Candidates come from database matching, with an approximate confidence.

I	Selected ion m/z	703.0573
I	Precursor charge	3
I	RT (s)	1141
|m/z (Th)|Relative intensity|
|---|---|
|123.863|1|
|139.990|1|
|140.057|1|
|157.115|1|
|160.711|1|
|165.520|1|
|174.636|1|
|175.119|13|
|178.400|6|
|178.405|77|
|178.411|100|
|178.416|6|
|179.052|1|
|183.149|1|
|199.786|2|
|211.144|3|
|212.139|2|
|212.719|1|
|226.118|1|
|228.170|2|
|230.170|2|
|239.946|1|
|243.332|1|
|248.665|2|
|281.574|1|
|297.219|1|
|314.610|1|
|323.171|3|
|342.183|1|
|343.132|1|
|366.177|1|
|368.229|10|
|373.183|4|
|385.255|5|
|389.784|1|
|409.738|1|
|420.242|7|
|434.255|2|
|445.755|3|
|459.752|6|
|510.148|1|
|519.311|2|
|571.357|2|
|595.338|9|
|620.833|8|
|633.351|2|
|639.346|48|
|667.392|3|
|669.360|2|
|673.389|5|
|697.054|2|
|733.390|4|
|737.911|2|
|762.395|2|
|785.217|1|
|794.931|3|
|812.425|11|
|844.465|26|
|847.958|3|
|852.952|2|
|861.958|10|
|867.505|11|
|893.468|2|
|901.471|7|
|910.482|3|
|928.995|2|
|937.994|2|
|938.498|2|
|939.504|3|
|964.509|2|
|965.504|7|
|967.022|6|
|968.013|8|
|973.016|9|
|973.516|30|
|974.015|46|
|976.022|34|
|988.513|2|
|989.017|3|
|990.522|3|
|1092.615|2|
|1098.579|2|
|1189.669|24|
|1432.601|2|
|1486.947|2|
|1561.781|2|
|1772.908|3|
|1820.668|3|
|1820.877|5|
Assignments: 175.119 = y1, 385.255 = y3, 571.357 = y5, 867.505 = y8, 434.255 = y8++, 1092.615 = y10, 1189.669 = y11, 595.338 = y11++, 673.389 = y12++, 737.911 = y13++, 794.931 = y14++, 844.465 = y15++, 420.242 = b1, 519.311 = b2, 633.351 = b3, 762.395 = b4, 459.752 = b5++, 620.833 = b8++, 669.360 = b9++, 733.390 = b10++, 812.425 = b12++, 861.958 = b13++, 910.482 = b14++, 967.022 = b15++, 368.229 = y3-NH3, 901.471 = b5-NH3, 852.952 = b13-H2O++, 697.054 = precursor-H2O+++, 323.171 = internal PPQ
Candidate peptides:
1) [+304.2071]-DVNERPPQPQASVPLR - 0.99
Mods: a TMTpro tag on the N-terminus
Molecular formula: C85[13C]7H152N26[15N]2O28
Monoisotopic mass: 2106.1506 Da
Share of listed intensity explained: 29%
Bond coverage: 14 of 15
Organism: Homo sapiens
Measured neutral mass: 2106.150 Da
Stretches of unproven order: P7-Q8

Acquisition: Sample: Homo sapiens. The sample: strain: HCT116; material: cell lysate; extract: soluble fraction after 48-58 °C heat gradient; multiplexed treatments: water control, O-acetyl-ADP-ribose, ADP-ribose, nicotinamide, NAD, AMP (1 mM each). Proteins were proteolysed with trypsin. Acquisition details: instrument Orbitrap Fusion Lumos, fragmentation HCD.